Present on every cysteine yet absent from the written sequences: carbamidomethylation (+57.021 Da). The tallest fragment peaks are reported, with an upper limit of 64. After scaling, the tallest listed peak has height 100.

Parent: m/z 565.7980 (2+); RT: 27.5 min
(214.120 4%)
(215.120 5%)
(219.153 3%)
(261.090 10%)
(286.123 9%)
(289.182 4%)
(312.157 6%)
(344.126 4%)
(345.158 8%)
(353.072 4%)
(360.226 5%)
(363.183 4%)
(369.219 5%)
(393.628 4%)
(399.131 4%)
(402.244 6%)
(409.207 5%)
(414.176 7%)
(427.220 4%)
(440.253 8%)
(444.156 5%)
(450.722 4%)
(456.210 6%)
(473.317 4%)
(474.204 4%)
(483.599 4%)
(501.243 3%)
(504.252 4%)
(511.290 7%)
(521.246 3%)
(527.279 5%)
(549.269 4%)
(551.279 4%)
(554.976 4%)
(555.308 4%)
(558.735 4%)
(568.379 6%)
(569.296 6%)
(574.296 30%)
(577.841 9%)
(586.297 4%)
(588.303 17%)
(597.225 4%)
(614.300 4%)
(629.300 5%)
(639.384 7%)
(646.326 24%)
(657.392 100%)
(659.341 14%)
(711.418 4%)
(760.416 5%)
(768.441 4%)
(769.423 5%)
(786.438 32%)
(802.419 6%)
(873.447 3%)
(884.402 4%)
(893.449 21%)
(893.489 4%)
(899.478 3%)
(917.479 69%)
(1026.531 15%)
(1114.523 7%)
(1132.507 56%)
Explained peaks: 360.226 is y4; 657.392 is y7; 786.438 is y8; 917.479 is y9; 214.120 is b2; 345.158 is b3; 474.204 is b4; 639.384 is y7-H2O; 899.478 is y9-H2O; 427.220 is internal-EPSI; 440.253 is internal-PSIAA; 511.290 is internal-PSIAAA
Proposed peptide: NVMEPSIAAAK (prob. 99%)
Modified residues: none
Calculated mass: 1129.5801 Da
Precursor mass error: +1.2 ppm
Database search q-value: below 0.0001
Protein: Methylmalonyl-CoA mutase MeaA-like protein (CCNA_03177, A0A0H3CCK3)
Residues: 464-474
Species: Caulobacter vibrioides
Measured neutral mass: 1129.581 Da

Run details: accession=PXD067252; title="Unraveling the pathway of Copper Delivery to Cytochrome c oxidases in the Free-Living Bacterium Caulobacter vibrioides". The sample originates from Caulobacter vibrioides NA1000. Conditions of this sample: strain: NA1000; material: whole cells. Proteins were proteolysed with trypsin. The peptides were measured on timsTOF Pro.